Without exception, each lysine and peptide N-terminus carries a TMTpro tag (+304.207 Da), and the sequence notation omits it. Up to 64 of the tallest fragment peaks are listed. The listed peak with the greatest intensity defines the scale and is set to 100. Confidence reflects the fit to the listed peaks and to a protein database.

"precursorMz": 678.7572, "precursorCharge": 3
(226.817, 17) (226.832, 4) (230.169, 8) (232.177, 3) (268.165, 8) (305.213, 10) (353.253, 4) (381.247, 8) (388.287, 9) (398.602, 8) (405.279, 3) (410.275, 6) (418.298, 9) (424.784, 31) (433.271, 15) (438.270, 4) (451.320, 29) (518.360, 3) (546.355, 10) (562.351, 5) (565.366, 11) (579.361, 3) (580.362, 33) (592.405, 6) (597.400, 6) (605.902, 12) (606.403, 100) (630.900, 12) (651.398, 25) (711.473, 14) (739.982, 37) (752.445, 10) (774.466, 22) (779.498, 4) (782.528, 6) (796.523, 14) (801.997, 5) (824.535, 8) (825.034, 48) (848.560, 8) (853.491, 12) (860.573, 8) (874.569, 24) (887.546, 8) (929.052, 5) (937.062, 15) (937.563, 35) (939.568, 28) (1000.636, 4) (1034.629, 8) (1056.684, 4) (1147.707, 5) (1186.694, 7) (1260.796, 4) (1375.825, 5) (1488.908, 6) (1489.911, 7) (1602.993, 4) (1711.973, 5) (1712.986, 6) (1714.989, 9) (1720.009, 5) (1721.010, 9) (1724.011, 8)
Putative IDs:
#1 QILDLLADIQKR 0.99
Molecular formula: C79[13C]14H162N20[15N]4O25
Theoretical neutral mass: 2033.2494 Da
Precursor error: +0.2 ppm
Protein match: ABC-type dipeptide transport system, ATPase component (dppD, Q6MNM5)
Protein positions: 194-205
Observed mass: 2033.250 Da
Peak annotations:
(226.817, 17) [none] (226.832, 4) [none] (230.169, 8) [none] (232.177, 3) [none] (268.165, 8) [none] (305.213, 10) [tag ion] (353.253, 4) [none] (381.247, 8) [none] (388.287, 9) [none] (398.602, 8) [none] (405.279, 3) [a1] (410.275, 6) [none] (418.298, 9) [none] (424.784, 31) [y4++] (433.271, 15) [b1] (438.270, 4) [none] (451.320, 29) [none] (518.360, 3) [a2] (546.355, 10) [b2] (562.351, 5) [none] (565.366, 11) [none] (579.361, 3) [none] (580.362, 33) [none] (592.405, 6) [none] (597.400, 6) [none] (605.902, 12) [none] (606.403, 100) [none] (630.900, 12) [y8++] (651.398, 25) [none] (711.473, 14) [none] (739.982, 37) [none] (752.445, 10) [none] (774.466, 22) [b4] (779.498, 4) [none] (782.528, 6) [none] (796.523, 14) [none] (801.997, 5) [none] (824.535, 8) [none] (825.034, 48) [none] (848.560, 8) [y4] (853.491, 12) [none] (860.573, 8) [none] (874.569, 24) [none] (887.546, 8) [b5] (929.052, 5) [none] (937.062, 15) [none] (937.563, 35) [none] (939.568, 28) [none] (1000.636, 4) [b6] (1034.629, 8) [y6] (1056.684, 4) [none] (1147.707, 5) [y7] (1186.694, 7) [b8] (1260.796, 4) [y8] (1375.825, 5) [y9] (1488.908, 6) [y10] (1489.911, 7) [y10 13C] (1602.993, 4) [none] (1711.973, 5) [none] (1712.986, 6) [none] (1714.989, 9) [none] (1720.009, 5) [none] (1721.010, 9) [none] (1724.011, 8) [none]
Likely also present: LFLTKPLGIGVLTTAEK (4+), giving 451.32 [y1]; 565.37 [b2]; 580.36 [y2]; 651.40 [y3]; 752.45 [y4]; 779.50 [b4]; 853.49 [y5]

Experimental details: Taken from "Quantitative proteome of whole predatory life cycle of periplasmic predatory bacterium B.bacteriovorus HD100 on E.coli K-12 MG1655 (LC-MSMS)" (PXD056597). This sample is of Bdellovibrio bacteriovorus HD100 origin. Sample details: strain: HD100 and K-12 MG1655; material: cell pellet; genotype: wild type; medium: Ca/HEPES buffer. The proteins underwent trypsin digestion. Which instrument? Orbitrap Fusion Lumos.